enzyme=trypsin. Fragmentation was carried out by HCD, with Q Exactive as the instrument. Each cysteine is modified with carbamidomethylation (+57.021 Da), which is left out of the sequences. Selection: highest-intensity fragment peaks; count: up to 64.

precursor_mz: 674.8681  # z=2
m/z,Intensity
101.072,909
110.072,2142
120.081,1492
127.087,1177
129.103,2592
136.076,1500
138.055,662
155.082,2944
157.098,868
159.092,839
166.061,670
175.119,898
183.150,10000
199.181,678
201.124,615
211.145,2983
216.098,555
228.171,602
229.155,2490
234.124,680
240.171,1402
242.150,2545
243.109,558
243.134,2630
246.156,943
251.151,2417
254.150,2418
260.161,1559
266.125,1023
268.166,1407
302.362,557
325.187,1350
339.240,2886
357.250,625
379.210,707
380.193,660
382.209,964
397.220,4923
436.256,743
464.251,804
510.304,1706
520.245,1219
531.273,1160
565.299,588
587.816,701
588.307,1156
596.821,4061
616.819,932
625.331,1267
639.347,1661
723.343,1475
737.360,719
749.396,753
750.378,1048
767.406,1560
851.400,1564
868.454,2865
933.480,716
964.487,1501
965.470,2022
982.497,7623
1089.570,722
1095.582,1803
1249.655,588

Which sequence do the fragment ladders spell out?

Precursor m/z = 674.8681, charge = 2+, neutral mass = 1347.722 Da.

y ladder as read from the C-terminus, with water plus a proton (19.018) as the base:
y2 260.161: +241.143 = possibly L/I + Q (order not shown)
y3 397.220: +137.059 = H
y4 510.304: +113.084 = L/I
y5 639.347: +129.043 = E
y6 767.406: +128.059 = Q
y7 868.454: +101.048 = T
y8 982.497: +114.043 = N
y9 1095.582: +113.085 = L/I
y11 1249.655: +154.073 = possibly G + P (order not shown)
From the last y ion to the intact peptide (MH+): 99.07 = V

b ions: N-terminus first, starting mass one proton (1.007):
b 157.098: +156.091 = possibly R, or G + V (order not shown)
b 254.150: +97.052 = P
b 1089.570: +835.420 = an unassigned stretch
Mass difference, last b ion to MH+ minus H2O: 241.15 = possibly L/I + Q (order not shown)

From b 157.098, y 1249.655 and the neutral mass: 57.02 = G

Reading, N- to C-terminus: VGPLNTQELH(241.143 Da) (unresolved stretches are given as masses). L is written for L/I.

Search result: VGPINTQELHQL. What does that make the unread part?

241.143 Da is QL, whose residues add up to 241.143.
Total: 1347.715 Da calculated, 1347.722 Da from the precursor.

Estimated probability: 99%
Annotated peaks: [(101.072, "immonium Q"), (110.072, "immonium H"), (127.087, "internal GP-CO"), (129.103, "a2"), (155.082, "internal GP"), (157.098, "b2"), (183.150, "internal PI-CO"), (211.145, "internal PI"), (216.098, "internal NT"), (242.150, "y2-H2O"), (243.134, "y2-NH3"), (251.151, "internal LH"), (254.150, "b3"), (260.161, "y2"), (266.125, "internal HQ"), (268.166, "internal GPI"), (325.187, "internal PIN"), (379.210, "y3-H2O"), (380.193, "y3-NH3"), (382.209, "internal GPIN"), (397.220, "y3"), (464.251, "b5-NH3"), (510.304, "y4"), (565.299, "b6-NH3"), (587.816, "y10-H2O^2"), (588.307, "y10-NH3^2"), (596.821, "y10^2"), (616.819, "y11-NH3^2"), (625.331, "y11^2"), (639.347, "y5"), (749.396, "y6-H2O"), (750.378, "y6-NH3"), (767.406, "y6"), (868.454, "y7"), (964.487, "y8-H2O"), (965.470, "y8-NH3"), (982.497, "y8"), (1089.570, "b10"), (1095.582, "y9"), (1249.655, "y11")]